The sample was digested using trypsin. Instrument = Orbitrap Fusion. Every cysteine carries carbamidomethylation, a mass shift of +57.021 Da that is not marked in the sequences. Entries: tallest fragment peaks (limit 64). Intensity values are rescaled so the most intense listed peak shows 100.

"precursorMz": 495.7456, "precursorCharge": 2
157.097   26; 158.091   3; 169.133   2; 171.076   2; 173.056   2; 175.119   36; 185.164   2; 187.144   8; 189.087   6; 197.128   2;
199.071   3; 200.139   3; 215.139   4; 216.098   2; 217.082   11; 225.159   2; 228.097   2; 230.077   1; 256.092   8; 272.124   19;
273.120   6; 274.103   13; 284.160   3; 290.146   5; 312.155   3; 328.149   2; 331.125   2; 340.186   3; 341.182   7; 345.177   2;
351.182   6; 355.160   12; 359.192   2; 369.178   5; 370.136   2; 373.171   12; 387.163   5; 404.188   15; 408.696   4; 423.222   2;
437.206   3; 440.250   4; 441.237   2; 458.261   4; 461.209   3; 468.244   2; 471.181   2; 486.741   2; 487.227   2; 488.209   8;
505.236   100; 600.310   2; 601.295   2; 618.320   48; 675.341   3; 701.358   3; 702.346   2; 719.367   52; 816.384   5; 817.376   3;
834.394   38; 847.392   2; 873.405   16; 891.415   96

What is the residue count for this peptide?
It contains 9 residues.

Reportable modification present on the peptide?
None to report.

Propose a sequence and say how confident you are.
1. VGDTITNDR - 0.99

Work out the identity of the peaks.
175.119: y1, 290.146: y2, 404.188: y3, 505.236: y4, 618.320: y5, 719.367: y6, 834.394: y7, 891.415: y8, 157.097: b2, 272.124: b3, 373.171: b4, 158.091: y1-NH3, 273.120: y2-NH3, 387.163: y3-NH3, 488.209: y4-NH3, 600.310: y5-H2O, 601.295: y5-NH3, 702.346: y6-NH3, 351.182: y6-H2O(2+), 408.696: y7-H2O(2+), 873.405: y8-H2O, 437.206: y8-H2O(2+), 355.160: b4-H2O, 468.244: b5-H2O, 345.177: a4, 486.741: precursor-H2O(2+), 487.227: precursor-NH3(2+), 173.056: int. GD, 187.144: int. TI-CO, 189.087: int. DT-CO, 197.128: int. TI-H2O, 199.071: int. DT-H2O, 215.139: int. TI, 216.098: int. TN, 217.082: int. DT, 230.077: int. ND, 256.092: int. GDT-H2O, 274.103: int. GDT, 331.125: int. TND

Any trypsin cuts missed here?
Zero missed sites.

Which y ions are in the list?
y1, y2, y3, y4, y5, y6, y7 and y8.